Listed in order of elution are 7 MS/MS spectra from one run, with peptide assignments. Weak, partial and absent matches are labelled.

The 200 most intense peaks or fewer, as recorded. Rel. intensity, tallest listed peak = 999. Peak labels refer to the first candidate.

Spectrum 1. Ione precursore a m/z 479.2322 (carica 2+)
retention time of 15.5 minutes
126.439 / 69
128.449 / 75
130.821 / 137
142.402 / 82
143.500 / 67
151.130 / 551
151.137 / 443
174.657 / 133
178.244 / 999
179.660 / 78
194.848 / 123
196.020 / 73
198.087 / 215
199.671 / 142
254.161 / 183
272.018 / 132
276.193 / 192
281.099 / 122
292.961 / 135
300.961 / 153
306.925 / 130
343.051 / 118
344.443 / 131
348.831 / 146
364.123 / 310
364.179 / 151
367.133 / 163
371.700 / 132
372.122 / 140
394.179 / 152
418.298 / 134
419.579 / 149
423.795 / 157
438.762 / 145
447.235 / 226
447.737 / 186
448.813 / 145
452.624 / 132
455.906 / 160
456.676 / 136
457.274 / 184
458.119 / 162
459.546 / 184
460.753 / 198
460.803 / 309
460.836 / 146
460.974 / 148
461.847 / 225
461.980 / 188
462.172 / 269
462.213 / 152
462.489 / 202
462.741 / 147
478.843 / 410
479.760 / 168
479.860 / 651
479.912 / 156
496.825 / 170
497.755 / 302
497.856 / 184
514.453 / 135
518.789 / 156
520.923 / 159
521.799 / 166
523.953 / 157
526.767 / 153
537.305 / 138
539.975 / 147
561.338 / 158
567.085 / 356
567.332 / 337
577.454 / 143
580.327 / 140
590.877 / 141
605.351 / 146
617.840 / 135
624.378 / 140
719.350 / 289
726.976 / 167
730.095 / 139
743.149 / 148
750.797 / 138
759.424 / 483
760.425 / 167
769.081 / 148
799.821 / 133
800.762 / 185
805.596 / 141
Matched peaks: none made
Assignment: unknown

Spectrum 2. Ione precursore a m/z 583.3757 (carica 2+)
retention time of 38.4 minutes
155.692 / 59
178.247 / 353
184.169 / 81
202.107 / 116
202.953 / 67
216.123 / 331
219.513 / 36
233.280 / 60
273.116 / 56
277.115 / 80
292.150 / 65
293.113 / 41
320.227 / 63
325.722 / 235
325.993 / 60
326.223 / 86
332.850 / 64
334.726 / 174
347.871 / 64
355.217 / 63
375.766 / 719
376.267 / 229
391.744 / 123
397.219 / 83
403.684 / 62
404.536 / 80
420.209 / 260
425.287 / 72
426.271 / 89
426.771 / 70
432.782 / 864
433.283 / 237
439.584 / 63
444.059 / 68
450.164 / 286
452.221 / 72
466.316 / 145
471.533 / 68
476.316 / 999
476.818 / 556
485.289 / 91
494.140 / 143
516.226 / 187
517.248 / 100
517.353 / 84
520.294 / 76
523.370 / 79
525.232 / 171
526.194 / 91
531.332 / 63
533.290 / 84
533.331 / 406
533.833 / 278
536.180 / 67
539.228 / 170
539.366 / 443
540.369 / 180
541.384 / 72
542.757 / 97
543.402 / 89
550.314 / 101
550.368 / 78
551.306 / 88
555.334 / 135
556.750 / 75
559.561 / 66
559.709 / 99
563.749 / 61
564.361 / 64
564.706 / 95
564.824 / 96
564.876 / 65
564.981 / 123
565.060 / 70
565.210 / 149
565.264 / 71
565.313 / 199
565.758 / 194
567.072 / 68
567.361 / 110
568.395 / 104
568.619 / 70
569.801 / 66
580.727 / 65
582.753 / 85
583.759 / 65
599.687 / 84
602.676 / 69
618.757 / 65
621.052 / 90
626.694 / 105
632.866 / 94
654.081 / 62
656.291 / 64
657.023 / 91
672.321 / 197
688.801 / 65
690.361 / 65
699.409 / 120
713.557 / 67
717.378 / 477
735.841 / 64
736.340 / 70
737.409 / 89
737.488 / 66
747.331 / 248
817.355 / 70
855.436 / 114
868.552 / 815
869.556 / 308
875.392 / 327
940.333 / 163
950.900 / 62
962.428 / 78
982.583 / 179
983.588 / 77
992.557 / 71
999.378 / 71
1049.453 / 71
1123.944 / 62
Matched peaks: none made
Assignment: not identified

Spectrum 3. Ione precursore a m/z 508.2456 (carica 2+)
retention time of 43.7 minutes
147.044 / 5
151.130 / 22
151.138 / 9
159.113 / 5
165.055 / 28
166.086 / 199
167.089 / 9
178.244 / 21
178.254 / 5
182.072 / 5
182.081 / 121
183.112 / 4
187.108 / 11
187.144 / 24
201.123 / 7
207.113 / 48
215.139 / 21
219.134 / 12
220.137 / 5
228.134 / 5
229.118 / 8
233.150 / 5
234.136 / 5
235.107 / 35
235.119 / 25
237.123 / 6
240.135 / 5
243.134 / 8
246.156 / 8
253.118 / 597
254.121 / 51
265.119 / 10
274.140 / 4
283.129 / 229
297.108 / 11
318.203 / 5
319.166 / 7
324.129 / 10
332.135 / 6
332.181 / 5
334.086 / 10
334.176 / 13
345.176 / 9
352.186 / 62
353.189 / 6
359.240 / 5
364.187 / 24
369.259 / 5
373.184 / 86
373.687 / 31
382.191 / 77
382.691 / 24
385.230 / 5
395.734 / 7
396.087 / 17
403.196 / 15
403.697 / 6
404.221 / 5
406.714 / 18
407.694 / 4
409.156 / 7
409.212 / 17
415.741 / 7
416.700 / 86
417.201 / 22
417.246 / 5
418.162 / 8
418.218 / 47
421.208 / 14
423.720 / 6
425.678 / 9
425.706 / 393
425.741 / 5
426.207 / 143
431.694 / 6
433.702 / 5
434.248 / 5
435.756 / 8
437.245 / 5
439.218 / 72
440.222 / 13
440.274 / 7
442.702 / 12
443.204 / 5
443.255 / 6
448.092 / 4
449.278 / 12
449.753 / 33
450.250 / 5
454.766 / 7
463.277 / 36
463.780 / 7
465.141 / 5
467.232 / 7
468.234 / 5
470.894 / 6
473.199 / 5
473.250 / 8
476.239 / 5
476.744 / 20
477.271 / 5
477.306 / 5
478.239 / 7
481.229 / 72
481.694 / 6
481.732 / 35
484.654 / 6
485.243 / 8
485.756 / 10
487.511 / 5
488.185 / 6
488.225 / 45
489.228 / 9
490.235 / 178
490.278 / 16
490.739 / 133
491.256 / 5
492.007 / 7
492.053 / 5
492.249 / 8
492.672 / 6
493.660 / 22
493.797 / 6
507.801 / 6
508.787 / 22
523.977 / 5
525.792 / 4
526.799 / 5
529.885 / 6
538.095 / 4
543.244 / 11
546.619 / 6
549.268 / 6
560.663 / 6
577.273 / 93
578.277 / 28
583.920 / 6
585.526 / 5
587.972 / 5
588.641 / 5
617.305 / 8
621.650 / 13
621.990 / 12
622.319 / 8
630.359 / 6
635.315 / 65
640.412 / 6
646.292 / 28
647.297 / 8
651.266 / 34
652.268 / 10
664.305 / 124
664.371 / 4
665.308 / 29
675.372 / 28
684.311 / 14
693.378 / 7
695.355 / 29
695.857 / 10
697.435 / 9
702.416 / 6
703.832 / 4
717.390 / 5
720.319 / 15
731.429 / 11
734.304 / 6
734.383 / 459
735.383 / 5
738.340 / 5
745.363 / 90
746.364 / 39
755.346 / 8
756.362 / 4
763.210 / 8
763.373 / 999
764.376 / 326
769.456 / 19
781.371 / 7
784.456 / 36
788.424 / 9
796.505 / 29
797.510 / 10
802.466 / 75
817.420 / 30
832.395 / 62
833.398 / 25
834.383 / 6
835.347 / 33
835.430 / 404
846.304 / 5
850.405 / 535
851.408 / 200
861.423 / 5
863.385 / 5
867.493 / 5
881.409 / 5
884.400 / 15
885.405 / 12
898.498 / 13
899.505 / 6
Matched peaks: 166.086 = y1+ +F; 253.118 = y2+ +S; 352.186 = y3+ +V; 439.218 = y4+ +S; 781.371 = y8+; 235.119 = b2+ +HP; 577.273 = b6+; 664.305 = b7+ +S; 763.373 = b8+ +V; 382.191 = b8++; 850.405 = b9+ +S; 425.706 = b9++; 235.107 = y2-H2O+; 334.176 = y3-H2O+; 421.208 = y4-H2O+; 492.249 = y5-H2O+; 332.135 = b3-H2O+; 488.225 = b5-H2O+; 646.292 = b7-H2O+; 745.363 = b8-H2O+; 373.184 = b8-H2O++; 832.395 = b9-H2O+; 416.700 = b9-H2O++; 735.383 = a8+; 159.113 = int SV-CO; 187.108 = int SV; 228.134 = int GVA; 274.140 = int SVS; 345.176 = int ASVS; 167.089 = y1+ isotope; 254.121 = y2+ isotope; 353.189 = y3+ isotope; 373.687 = b8-H2O++ isotope; 382.691 = b8++ isotope; 417.201 = b9-H2O++ isotope; 426.207 = b9++ isotope; 440.222 = y4+ isotope; 489.228 = b5-H2O+ isotope; 578.277 = b6+ isotope; 647.297 = b7-H2O+ isotope; 665.308 = b7+ isotope; 746.364 = b8-H2O+ isotope; 764.376 = b8+ isotope; 833.398 = b9-H2O+ isotope; 851.408 = b9+ isotope
Assignment: HPDGVASVSF
Conf.: likely
Next best: RSFEGSVSF, long shot
Another precursor seems to contribute: DAHPTLVTY (2+), giving 182.081 = y1+; 283.129 = y2+; 324.129 = b3+; 635.315 = b6+; 693.378 = y6+; 734.383 = b7+; 835.430 = b8+

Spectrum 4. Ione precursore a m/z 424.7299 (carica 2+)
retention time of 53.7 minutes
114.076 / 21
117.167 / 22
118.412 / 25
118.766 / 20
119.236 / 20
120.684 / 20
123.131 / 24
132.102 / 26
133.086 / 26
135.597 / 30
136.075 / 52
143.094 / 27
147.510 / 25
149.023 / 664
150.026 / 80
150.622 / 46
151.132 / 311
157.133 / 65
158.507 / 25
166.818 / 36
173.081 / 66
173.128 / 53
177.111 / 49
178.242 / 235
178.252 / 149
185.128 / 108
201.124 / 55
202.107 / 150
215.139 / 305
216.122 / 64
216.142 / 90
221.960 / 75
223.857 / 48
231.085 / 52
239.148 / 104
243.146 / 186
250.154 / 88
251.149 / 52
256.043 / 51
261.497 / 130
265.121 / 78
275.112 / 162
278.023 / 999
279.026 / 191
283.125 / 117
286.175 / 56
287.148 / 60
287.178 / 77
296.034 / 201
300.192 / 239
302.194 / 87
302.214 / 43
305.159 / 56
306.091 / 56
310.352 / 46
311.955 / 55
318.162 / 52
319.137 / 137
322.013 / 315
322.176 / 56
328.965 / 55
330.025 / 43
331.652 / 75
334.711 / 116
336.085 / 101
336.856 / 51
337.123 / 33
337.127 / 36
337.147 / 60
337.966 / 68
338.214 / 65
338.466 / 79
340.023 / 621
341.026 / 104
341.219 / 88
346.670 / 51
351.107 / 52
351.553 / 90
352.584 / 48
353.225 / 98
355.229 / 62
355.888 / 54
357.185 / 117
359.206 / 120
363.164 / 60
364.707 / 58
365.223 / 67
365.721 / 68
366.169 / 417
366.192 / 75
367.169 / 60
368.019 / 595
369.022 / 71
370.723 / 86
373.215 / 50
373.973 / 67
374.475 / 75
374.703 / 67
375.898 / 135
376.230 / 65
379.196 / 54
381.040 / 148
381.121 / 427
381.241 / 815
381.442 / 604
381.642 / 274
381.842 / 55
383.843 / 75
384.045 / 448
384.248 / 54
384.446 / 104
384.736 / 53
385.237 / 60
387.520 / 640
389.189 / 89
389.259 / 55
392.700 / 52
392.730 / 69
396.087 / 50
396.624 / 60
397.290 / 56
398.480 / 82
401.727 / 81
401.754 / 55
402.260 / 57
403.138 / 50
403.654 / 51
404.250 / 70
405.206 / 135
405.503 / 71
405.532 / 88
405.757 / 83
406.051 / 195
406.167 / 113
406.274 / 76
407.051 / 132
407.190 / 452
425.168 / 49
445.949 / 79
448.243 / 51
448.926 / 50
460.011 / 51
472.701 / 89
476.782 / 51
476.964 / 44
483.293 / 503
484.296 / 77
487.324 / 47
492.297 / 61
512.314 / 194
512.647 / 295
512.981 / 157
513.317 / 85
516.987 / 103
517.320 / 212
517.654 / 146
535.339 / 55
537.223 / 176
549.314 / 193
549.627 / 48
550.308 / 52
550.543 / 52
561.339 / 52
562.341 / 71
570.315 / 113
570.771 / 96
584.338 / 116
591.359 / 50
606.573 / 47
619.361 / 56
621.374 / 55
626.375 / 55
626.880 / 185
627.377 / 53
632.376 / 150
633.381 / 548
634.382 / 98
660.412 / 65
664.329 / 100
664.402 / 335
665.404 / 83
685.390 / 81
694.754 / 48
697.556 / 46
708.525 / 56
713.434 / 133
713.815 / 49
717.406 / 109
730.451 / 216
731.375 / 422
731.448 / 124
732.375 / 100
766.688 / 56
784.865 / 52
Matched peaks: 265.121 = y2+ +M[Oxidation]V; 366.169 = y3+ +T; 664.329 = y7+; 185.128 = b2+ +AL; 483.293 = b6+; 584.338 = b7+ +T; 731.375 = b8+ +M[Oxidation]; 201.124 = y2-CH4SO+; 157.133 = a2+; 392.730 = prec-CH4SO++; 367.169 = y3+ isotope; 484.296 = b6+ isotope; 732.375 = b8+ isotope
Assignment: ALAGGITM[Oxidation]V
Conf.: long shot

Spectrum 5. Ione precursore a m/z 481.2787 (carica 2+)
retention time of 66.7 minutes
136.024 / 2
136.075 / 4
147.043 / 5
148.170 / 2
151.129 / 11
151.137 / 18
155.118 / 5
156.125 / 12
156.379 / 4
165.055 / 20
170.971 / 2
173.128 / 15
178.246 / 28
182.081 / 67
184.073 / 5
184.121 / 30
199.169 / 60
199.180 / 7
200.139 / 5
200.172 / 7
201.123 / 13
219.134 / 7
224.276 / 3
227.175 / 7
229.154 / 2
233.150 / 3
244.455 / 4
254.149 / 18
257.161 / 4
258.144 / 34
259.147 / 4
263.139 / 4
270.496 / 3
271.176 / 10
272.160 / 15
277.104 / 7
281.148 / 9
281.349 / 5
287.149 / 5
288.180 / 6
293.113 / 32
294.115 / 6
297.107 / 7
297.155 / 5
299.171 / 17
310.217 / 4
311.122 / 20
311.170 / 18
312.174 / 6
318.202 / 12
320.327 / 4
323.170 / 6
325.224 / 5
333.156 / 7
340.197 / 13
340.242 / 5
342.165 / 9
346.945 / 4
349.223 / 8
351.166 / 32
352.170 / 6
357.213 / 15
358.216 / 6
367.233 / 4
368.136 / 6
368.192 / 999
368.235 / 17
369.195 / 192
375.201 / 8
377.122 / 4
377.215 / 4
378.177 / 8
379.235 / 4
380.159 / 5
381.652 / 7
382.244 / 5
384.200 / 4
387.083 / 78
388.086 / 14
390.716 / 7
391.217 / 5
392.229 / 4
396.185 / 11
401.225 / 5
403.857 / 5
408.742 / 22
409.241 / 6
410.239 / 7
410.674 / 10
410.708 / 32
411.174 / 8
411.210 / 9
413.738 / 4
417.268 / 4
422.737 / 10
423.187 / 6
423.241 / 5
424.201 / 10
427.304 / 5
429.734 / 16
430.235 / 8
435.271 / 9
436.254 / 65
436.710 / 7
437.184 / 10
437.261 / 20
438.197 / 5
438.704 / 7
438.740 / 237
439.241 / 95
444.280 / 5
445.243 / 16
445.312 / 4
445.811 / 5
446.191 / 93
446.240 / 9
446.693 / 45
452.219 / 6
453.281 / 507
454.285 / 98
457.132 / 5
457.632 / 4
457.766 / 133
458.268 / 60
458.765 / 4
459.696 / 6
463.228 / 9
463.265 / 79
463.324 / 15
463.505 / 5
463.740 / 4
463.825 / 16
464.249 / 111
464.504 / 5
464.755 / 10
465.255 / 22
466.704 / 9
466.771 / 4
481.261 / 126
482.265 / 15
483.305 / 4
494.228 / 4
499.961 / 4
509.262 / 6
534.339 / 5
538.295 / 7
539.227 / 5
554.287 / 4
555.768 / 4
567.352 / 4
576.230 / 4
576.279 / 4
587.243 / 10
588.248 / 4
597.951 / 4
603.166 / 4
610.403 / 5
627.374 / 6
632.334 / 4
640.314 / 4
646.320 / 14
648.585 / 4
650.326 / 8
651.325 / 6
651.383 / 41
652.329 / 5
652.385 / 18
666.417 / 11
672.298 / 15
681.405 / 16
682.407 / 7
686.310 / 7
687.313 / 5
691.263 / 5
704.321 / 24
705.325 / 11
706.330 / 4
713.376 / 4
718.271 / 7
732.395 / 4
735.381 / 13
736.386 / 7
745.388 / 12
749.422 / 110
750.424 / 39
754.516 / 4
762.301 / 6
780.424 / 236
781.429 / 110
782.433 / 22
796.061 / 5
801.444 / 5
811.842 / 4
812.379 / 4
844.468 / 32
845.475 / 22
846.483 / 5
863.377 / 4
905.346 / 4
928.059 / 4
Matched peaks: none made
Assignment: no reliable match
A peptide near this m/z would explain some peaks: NPVGGLLEY (2+), giving 182.081 = y1+; 311.122 = y2+; 311.170 = b3+; 368.192 = b4+; 538.295 = b6+; 651.383 = b7+; 780.424 = b8+

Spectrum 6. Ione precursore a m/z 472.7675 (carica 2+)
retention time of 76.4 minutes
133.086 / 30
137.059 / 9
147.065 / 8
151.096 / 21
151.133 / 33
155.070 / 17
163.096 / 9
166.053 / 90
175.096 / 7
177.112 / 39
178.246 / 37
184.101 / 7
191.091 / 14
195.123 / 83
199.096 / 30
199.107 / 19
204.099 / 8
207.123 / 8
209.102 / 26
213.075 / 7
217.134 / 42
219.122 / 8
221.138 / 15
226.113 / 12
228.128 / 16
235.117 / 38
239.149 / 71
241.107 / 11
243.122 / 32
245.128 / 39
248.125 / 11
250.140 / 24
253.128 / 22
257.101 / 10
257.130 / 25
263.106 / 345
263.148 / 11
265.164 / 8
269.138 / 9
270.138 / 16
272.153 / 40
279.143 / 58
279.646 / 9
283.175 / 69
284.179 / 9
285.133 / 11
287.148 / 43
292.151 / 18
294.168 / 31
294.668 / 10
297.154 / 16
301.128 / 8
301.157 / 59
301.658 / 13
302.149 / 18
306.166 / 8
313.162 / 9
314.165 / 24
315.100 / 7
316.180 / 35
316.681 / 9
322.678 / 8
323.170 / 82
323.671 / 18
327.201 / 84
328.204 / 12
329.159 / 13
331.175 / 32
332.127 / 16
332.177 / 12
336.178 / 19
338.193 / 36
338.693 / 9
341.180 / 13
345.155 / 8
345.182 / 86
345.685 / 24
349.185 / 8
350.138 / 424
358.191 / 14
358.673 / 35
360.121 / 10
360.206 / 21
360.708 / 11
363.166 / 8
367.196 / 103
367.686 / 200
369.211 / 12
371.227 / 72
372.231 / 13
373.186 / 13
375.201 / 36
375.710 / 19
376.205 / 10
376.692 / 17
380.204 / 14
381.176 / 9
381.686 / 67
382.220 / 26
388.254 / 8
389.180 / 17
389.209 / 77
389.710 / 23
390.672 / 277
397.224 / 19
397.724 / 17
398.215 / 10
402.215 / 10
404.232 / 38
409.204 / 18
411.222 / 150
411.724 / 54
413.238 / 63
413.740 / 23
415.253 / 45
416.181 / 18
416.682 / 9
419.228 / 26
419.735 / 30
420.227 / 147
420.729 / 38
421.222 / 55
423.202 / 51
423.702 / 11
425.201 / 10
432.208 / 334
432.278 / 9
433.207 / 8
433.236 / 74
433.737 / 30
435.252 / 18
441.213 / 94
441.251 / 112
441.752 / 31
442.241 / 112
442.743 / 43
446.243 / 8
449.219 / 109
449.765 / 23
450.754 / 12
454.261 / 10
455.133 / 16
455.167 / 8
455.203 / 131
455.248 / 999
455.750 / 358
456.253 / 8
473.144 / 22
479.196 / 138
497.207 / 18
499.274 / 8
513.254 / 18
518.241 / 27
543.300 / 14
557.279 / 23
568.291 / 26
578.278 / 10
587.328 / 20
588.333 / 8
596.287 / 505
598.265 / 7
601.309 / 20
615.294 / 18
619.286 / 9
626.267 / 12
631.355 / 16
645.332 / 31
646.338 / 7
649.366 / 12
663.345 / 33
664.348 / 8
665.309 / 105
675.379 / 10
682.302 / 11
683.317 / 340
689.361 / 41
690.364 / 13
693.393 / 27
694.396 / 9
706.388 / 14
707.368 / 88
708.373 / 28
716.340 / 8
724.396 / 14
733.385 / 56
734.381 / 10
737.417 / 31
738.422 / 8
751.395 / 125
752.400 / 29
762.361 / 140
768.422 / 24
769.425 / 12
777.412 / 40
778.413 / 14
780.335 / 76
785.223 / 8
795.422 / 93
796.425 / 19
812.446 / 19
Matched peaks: none made
Assignment: no reliable match
A peptide near this m/z would explain some peaks: FPGFFSPM[Oxidation] (2+), giving 166.053 = y1+; 245.128 = b2+; 263.106 = y2+; 302.149 = b3+; 350.138 = y3+; 449.219 = b4+; 497.207 = y4+; 596.287 = b5+; 683.317 = b6+

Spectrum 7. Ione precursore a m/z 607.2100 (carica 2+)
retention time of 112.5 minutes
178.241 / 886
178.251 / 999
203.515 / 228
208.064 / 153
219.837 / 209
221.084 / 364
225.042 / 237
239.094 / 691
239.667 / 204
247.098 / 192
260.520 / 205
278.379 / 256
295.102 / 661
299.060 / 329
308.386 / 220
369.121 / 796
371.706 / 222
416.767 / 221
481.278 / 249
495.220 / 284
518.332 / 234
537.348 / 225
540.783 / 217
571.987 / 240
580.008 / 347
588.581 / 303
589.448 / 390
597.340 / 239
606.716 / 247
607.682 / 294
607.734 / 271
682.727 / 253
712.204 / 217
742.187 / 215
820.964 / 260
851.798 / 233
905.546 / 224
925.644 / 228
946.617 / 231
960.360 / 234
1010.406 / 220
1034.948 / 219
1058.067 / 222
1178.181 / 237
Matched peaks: none made
Assignment: none found

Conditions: Organism of origin: Homo sapiens. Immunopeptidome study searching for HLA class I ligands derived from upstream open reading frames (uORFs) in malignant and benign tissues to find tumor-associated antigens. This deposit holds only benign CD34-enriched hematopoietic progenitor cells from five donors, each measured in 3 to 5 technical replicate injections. HLA class I immunoaffinity purification with pan-HLA antibody W6/32 from CD34-enriched progenitor cells; peptides separated on 25 cm PepMap nano-LC column, 90 min gradient, Orbitrap Fusion Lumos, data-dependent top-speed CID, m/z 400–650. Experimental condition: material: CD34-enriched hematopoietic progenitor cells from mobilized blood; clinical group: benign (no hematological malignancy); extract: HLA class I peptides (W6/32 immunoaffinity); method: nano-LC-MS/MS, Orbitrap Fusion Lumos, CID, positive. No protease digestion was performed before the peptides were measured. Note that fragmentation was by CID.